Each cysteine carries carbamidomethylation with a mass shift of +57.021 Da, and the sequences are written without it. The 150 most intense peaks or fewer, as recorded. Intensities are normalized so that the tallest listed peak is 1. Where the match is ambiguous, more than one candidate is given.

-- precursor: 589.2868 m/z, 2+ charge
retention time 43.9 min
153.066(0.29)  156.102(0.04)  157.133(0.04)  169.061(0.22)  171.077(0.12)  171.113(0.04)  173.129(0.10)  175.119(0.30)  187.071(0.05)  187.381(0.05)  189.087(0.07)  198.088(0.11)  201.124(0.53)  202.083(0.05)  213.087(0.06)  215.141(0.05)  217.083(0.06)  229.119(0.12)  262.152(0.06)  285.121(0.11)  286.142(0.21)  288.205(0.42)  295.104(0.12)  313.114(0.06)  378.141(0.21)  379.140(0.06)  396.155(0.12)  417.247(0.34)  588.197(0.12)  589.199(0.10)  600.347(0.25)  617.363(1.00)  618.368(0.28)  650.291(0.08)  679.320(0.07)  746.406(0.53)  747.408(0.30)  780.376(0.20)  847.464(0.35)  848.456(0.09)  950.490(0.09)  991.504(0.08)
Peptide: EGGSTESIEIR
Reliability: 50%
Other contenders: EGGSTESLELR (50%)
The sequence fits with Ile and with Leu.
Observed mass: 1176.559 Da
Annotation (first sequence):
- b2-H2O, 169.061
- int. ST-H2O, 171.077
- int. SI-CO, 173.129
- y1, 175.119
- b2, 187.071
- int. ST, 189.087
- int. SI, 201.124
- int. GGS, 202.083
- int. ES, 217.083
- y2, 288.205
- b4-H2O, 313.114
- y3, 417.247
- y5, 617.363
- y5 isotope, 618.368
- y6, 746.406
- y6 isotope, 747.408
- y7, 847.464
- y9, 991.504

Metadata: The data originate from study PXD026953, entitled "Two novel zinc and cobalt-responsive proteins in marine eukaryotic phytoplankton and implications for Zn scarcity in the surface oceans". Sample conditions: organism: Thalassiosira pseudonana; strain: CCMP1335; material: whole cells; treatment: cobalt added (no zinc); time: log phase; medium: EDTA-buffered trace metal seawater medium. Protease used: trypsin. Instrument for these spectra: Q Exactive.